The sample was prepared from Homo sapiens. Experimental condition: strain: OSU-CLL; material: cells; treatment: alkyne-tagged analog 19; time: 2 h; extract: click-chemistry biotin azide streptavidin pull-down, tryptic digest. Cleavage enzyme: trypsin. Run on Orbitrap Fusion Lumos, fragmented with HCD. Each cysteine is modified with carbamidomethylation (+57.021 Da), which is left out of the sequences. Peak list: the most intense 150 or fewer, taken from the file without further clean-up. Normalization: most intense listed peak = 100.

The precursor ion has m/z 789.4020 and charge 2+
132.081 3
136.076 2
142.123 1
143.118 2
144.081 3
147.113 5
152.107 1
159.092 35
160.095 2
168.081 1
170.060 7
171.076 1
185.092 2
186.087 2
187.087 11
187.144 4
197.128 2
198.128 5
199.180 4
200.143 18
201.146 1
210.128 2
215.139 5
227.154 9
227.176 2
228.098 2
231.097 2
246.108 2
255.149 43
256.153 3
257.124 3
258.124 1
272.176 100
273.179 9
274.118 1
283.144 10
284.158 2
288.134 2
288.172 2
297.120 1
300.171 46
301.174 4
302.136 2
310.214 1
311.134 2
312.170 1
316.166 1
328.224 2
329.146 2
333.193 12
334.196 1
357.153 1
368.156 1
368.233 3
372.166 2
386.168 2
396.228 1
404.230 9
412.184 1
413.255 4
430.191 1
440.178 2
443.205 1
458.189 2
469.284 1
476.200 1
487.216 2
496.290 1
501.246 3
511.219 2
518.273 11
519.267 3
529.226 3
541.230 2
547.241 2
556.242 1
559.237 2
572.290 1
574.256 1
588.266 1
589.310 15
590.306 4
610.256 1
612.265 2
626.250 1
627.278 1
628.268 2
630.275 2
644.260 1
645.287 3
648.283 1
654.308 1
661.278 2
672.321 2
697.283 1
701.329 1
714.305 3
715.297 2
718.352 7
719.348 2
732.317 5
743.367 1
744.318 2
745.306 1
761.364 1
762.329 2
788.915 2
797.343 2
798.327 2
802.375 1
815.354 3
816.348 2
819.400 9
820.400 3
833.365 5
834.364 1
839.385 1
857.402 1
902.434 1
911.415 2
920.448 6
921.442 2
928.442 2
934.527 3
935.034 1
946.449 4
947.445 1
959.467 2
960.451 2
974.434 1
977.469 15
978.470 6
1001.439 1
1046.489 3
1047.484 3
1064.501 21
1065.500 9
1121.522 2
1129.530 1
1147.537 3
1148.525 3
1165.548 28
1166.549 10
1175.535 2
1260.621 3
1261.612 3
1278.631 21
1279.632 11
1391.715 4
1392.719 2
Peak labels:
147.11 → y1
159.09 → imm(W)
160.10 → imm(W) 13C
186.09 → AN internal
187.14 → LT-CO internal
197.13 → LT-H2O internal
199.18 → LL-CO internal
215.14 → LT internal
227.18 → LL internal
228.10 → TSG-H2O internal
231.10 → TE internal
246.11 → TSG internal
257.12 → ANA internal
258.12 → AW internal
272.18 → a2
273.18 → a2 13C
300.17 → b2
301.17 → b2 13C
302.14 → TEA internal
310.21 → LLT-H2O internal
316.17 → y2-NH3
328.22 → LLT internal
333.19 → y2
334.20 → y2 13C
372.17 → NAW internal
386.17 → EANA internal
404.23 → y3
413.26 → b3
443.21 → ANAW internal
496.29 → b4-H2O
501.25 → y4-NH3
518.27 → y4
589.31 → y5
701.33 → y6-NH3
718.35 → y6
802.38 → y7-NH3
819.40 → y7
820.40 → y7 13C
902.43 → y8-H2O
920.45 → y8
959.47 → y9-H2O
960.45 → y9-NH3
977.47 → y9
978.47 → y9 13C
1046.49 → y10-H2O
1047.48 → y10-NH3
1064.50 → y10
1065.50 → y10 13C
1147.54 → y11-H2O
1148.53 → y11-NH3
1165.55 → y11
1166.55 → y11 13C
1260.62 → y12-H2O
1278.63 → y12
1279.63 → y12 13C
1391.72 → y13
1392.72 → y13 13C
Best match: WLLTSGTTEANAWK
Assignment confidence: secure, 99%
Could also be: nothing close
Modifications: none; Calculated mass: 1576.7886 Da; Intensity explained: 64%; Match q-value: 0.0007; Organism: Streptomyces avidinii; Specificity: one end was not made by the enzyme; Order not shown by the fragments: none